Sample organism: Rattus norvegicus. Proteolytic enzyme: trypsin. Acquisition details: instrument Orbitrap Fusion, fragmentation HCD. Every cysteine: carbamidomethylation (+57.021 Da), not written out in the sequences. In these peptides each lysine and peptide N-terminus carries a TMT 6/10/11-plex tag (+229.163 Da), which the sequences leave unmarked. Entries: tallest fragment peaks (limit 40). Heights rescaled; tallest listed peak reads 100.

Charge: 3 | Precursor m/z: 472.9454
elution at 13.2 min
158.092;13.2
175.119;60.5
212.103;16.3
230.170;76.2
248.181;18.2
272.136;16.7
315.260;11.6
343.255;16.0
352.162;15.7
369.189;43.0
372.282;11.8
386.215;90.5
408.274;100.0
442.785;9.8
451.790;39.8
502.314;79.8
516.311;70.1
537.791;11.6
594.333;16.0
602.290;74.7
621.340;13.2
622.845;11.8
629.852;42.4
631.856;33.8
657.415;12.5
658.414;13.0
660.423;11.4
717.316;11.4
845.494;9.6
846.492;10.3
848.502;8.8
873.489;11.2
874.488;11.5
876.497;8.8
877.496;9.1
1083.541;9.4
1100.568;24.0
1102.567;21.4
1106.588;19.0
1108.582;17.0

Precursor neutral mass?
Applying (m/z − 1.00728) × 3 yields 1415.814 Da.

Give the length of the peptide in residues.
The peptide is 8 residues long.

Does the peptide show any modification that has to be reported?
The answer is no.

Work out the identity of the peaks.
y1+ 175.119; y3+ 386.215; y5+ 602.290; y6+ 717.316; y7++ 537.791; b1+ 343.255; b3++ 408.274; b4++ 451.790; b5++ 516.311; y1-NH3+ 158.092; y2-NH3+ 272.136; y3-NH3+ 369.189; b4-H2O++ 442.785; a1+ 315.260; int(PN) 212.103; intact tag 230.170

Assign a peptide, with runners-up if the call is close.
LKDSEPNR
P(correct): 0.99